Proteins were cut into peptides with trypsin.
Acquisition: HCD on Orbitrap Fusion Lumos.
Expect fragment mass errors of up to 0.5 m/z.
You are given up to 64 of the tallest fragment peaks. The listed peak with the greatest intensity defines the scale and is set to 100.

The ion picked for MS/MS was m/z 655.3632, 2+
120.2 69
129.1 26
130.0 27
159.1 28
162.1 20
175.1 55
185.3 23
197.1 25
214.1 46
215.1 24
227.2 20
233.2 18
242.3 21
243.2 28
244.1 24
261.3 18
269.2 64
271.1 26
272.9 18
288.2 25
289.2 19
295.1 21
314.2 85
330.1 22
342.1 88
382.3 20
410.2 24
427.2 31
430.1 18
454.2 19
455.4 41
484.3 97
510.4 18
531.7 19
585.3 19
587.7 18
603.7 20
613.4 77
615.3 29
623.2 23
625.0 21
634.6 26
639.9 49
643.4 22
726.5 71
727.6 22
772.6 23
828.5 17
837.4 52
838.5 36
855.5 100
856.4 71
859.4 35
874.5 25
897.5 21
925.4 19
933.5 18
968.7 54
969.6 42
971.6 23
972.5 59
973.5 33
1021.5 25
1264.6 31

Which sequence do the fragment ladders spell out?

Given a precursor m/z of 655.3632 and a charge of 2+, the neutral mass equals 1308.712 Da.

y ions read from the C-terminal end; the starting point is water plus a proton (19.018):
y1 175.1: +156.1 = R
y2 288.2: +113.1 = L/I
y4 484.3: +196.1 = a gap that could be P + V
y5 613.4: +129.1 = E
y6 726.5: +113.1 = L/I
y7 855.5: +129.0 = E
y8 968.7: +113.2 = L/I
Remainder from the last y ion to MH+: 341.0 = a gap that could be C(+125.05) + L/I

Stepping through the b ions from the N-terminus, beginning from a proton (1.007):
b2 342.1: +341.1 = a gap that could be C(+125.05) + L/I
b3 455.4: +113.3 = L/I

What the steps support is [gap 341.1]LELE[gap 196.1]LR; they leave the rest open. Mass does not tell L from I, so L stands for either.

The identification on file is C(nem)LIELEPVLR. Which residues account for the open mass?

341.1 Da is C(nem)L, whose residues add up to 341.141.
196.1 Da is PV, whose residues add up to 196.121.
The whole peptide comes to 1308.711 Da, against 1308.712 measured.

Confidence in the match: very strong, 99%
Fragment matches: 175.1 [y1] | 288.2 [y2] | 484.3 [y4] | 613.4 [y5] | 726.5 [y6] | 855.5 [y7] | 968.7 [y8] | 342.1 [b2] | 455.4 [b3] | 271.1 [y2-NH3] | 314.2 [a2] | 427.2 [a3] | 727.6 [y6 isotope] | 856.4 [y7 isotope] | 969.6 [y8 isotope]